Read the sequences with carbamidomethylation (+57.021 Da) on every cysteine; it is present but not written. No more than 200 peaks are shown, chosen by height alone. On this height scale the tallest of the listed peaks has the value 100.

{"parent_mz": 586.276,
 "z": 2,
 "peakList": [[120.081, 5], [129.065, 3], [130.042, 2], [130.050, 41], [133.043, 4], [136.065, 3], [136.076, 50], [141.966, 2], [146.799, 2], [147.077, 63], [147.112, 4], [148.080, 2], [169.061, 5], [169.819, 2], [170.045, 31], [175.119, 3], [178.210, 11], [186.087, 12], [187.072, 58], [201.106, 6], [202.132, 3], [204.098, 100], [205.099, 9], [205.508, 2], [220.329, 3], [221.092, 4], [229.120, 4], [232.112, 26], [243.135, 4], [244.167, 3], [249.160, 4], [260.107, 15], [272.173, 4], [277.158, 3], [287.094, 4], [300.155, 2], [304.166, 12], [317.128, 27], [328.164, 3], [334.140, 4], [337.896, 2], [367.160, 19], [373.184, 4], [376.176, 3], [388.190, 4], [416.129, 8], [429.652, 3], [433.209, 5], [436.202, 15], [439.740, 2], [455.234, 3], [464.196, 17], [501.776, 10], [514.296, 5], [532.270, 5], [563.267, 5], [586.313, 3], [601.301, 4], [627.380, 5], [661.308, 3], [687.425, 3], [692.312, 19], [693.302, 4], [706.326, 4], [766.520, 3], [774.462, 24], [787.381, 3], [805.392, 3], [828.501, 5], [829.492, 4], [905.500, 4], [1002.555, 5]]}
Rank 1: CVGFVELYGQ (prob. 0.99)
Modified residues: only the fixed ones; Molecular formula: C53H78N12O16S; Calculated mass: 1170.5379 Da; Backbone bonds with an ion: 8 of 9; Order taken from the database: C1-V2
What each peak is:
120.081,imm(F)
129.065,y1-H2O
130.050,y1-NH3
133.043,a1
136.076,imm(Y)
147.077,y1
148.080,y1 13C
186.087,y2-H2O
187.072,y2-NH3
204.098,y2
205.099,int(GF)
221.092,int(YG)
229.120,int(VE)
232.112,a2
243.135,int(EL)
260.107,b2
304.166,int(VGF)
317.128,b3
367.160,y3
433.209,int(GFVE)
436.202,a4
464.196,b4
563.267,b5
692.312,b6
787.381,b7-H2O
805.392,b7

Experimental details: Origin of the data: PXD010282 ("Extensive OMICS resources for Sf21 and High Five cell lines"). Species in the dataset: Spodoptera frugiperda and Trichoplusia ni. Conditions of this sample: strain: High Five; material: cells; extract: tryptic peptides, high pH reversed-phase prefractionated; method: MaxQuant Andromeda peak list, HCD FTMS. Proteolysis: trypsin. These are deconvoluted peaks, so an ion of higher charge, the precursor included, can appear at its 1+ m/z.